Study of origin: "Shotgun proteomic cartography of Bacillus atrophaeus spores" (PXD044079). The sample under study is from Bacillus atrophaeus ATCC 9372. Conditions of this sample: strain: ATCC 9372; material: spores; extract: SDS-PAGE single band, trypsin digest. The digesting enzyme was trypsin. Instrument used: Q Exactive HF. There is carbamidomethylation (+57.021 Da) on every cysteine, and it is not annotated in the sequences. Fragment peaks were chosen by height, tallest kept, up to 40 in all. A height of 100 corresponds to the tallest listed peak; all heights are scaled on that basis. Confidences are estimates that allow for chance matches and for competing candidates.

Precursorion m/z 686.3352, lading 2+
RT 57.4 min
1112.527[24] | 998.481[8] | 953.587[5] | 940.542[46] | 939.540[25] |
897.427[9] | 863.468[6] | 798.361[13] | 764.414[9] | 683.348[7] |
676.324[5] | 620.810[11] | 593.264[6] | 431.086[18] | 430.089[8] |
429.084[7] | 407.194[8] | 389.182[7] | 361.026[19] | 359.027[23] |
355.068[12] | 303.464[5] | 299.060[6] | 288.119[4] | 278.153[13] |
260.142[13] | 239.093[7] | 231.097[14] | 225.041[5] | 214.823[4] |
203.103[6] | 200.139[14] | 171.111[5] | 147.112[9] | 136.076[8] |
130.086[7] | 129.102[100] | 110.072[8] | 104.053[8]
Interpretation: MKNTVDYIEMK [99%]
Modified residues: none; Explained intensity: 48%; Backbone bonds with an ion: 9 of 10; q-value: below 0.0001; From protein: Serine-protein kinase RsbW (rsbW, A0ABN3ZH76); Position in protein: 1-11; Species: Bacillus atrophaeus; Measured neutral mass: 1370.656 Da; Order not shown by the fragments: Y7-I8
Peak identities:
mz,ion
104.05,immonium M
129.10,y1-H2O
130.09,y1-NH3
136.08,immonium Y
147.11,y1
260.14,b2
278.15,y2
389.18,y3-H2O
407.19,y3
620.81,y10^2+
683.35,y5
798.36,y6
897.43,y7
998.48,y8
1112.53,y9